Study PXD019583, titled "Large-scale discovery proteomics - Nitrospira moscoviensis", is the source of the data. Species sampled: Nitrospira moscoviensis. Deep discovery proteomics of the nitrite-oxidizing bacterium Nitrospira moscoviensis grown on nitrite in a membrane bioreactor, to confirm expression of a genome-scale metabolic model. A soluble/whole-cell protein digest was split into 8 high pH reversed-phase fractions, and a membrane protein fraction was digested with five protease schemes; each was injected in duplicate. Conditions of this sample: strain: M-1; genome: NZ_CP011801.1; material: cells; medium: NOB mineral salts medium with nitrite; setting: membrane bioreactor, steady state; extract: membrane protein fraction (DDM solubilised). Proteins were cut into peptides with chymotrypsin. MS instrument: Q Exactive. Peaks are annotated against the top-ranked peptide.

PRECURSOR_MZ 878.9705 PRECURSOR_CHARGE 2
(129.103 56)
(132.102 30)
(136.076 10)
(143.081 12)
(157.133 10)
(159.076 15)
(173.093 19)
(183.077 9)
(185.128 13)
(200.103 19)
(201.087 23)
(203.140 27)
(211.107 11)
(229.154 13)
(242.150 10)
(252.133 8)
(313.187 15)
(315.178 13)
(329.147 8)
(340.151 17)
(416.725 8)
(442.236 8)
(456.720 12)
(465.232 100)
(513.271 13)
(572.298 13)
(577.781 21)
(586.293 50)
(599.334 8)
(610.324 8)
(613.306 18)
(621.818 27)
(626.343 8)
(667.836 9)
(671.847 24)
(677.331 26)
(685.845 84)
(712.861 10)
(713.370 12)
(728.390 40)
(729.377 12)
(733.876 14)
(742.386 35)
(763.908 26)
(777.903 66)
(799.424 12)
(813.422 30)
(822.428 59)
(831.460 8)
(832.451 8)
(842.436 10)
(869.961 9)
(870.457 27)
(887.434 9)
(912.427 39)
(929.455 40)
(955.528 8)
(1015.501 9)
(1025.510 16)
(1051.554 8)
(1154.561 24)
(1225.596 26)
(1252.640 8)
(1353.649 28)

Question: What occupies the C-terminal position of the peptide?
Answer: Leucine or isoleucine, L/I.

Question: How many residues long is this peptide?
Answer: Residues: 16.

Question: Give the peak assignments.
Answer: y1 at 132.102; y2 at 203.140; b2 at 159.076; b3 at 315.178; b5 at 599.334; b6 at 713.370; b8 at 929.455; b8++ at 465.232; b10++ at 586.293; b11++ at 621.818; b12++ at 685.845; b13++ at 742.386; b14++ at 777.903; b15++ at 813.422; y2-H2O at 185.128; b8-NH3 at 912.427; b8-NH3++ at 456.720; b9-NH3 at 1025.510; b10-NH3 at 1154.561; b10-NH3++ at 577.781; b11-NH3 at 1225.596; b11-NH3++ at 613.306; b12-NH3 at 1353.649; b12-NH3++ at 677.331; b13-NH3++ at 733.876; parent-H2O++ at 869.961; parent-NH3++ at 870.457; internal-AA at 143.081; internal-EA-CO at 173.093; internal-EA-H2O at 183.077; internal-AQ at 200.103; internal-EA at 201.087; internal-QL at 242.150; internal-AQL at 313.187; internal-EAQ at 329.147

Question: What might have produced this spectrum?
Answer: SARQRNTDLEAQLAAL, 99%

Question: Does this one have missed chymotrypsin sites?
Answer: The chain stayed uncut after L9 and L13, which makes 2.

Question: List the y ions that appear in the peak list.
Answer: y1 and y2.

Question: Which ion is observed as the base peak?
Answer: The annotation at m/z 465.232 is b8++, which stands for the first 8 residues (SARQRNTD), charge 2+.